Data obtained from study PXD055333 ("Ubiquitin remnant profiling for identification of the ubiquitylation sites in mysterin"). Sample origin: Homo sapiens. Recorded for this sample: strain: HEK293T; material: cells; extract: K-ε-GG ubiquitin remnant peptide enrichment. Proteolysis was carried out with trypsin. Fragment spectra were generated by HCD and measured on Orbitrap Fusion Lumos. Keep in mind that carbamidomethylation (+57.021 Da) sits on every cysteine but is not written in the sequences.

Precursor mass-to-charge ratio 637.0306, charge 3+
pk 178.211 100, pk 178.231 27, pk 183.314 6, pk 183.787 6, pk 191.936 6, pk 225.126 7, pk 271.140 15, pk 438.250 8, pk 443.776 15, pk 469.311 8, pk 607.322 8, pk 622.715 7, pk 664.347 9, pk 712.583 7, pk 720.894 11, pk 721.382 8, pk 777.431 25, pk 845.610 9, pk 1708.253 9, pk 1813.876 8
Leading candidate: LK(+114.04)LLNPDDLREEIVK
Posterior probability: 90%
Elemental formula: C84H145N23O27
Calculated mass: 1908.0680 Da
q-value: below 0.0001
Protein match: Ankyrin repeat and LEM domain-containing protein 2 (ANKLE2, Q86XL3)
Taxon: Homo sapiens
Fragment matches: y7^2 443.776 | b3 469.311 | y10^2 607.322 | y11^2 664.347 | y12^2 720.894 | y13^2 777.431